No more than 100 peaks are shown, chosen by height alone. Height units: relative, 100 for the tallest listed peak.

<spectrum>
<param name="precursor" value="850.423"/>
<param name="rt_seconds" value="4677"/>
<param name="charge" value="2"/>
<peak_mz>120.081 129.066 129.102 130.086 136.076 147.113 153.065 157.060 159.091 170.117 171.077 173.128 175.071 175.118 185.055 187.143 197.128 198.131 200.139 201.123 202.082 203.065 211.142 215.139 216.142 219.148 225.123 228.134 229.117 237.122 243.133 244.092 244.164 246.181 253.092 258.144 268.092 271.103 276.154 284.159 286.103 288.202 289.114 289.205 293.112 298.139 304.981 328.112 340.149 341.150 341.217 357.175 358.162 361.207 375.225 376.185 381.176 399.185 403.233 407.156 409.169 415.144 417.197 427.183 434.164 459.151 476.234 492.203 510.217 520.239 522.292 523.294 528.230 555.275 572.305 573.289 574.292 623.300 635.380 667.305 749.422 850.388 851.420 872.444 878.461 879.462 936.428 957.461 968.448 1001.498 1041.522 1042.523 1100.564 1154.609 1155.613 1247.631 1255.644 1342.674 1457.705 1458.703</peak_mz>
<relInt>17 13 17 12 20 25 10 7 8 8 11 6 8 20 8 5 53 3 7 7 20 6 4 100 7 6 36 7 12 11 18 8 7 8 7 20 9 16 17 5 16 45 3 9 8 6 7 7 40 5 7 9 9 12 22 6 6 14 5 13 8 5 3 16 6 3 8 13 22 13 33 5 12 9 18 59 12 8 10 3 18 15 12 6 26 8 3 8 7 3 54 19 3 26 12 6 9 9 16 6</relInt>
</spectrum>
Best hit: EIDSTLYENLFVEK
Estimated probability: 99%
Alternatives: n/a
Mods: none | Calculated mass: 1698.8352 Da | Cleavages seen: 12 of 13 | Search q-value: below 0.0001 | From protein: Baculoviral IAP repeat-containing protein 2 (Birc2, Q62210) | Species: Mus musculus | Precursor neutral mass: 1698.831 Da | Residues the ladder does not order: E1-I2
Matched peaks: 120.081 -> F immonium; 129.102 -> y1-18; 130.086 -> y1-17; 136.076 -> Y immonium; 147.113 -> y1; 175.071 -> int(DS-28); 185.055 -> int(DS-18); 200.139 -> int(NL-28); 201.123 -> int(ID-28); 203.065 -> int(DS); 215.139 -> a2; 216.142 -> a2 iso1; 225.123 -> b2-18; 228.134 -> int(NL); 229.117 -> int(ID); 243.133 -> b2; 244.092 -> int(EN); 258.144 -> y2-18; 276.154 -> y2; 293.112 -> int(YE); 340.149 -> b3-18; 341.150 -> b3-18 iso1; 357.175 -> int(ENL); 358.162 -> b3; 375.225 -> y3; 376.185 -> int(FVE); 407.156 -> int(YEN); 417.197 -> int(IDST); 427.183 -> b4-18; 520.239 -> int(LYEN); 522.292 -> y4; 523.294 -> y4 iso1; 528.230 -> b5-18; 635.380 -> y5; 749.422 -> y6; 878.461 -> y7; 879.462 -> y7 iso1; 1041.522 -> y8; 1042.523 -> y8 iso1; 1154.609 -> y9; 1155.613 -> y9 iso1; 1255.644 -> y10; 1342.674 -> y11; 1457.705 -> y12; 1458.703 -> y12 iso1

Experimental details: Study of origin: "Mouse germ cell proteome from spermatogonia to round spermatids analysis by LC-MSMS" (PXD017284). The sample material stems from Mus musculus. Peptides were generated by digestion with trypsin. Data were collected with HCD fragmentation on Q Exactive HF.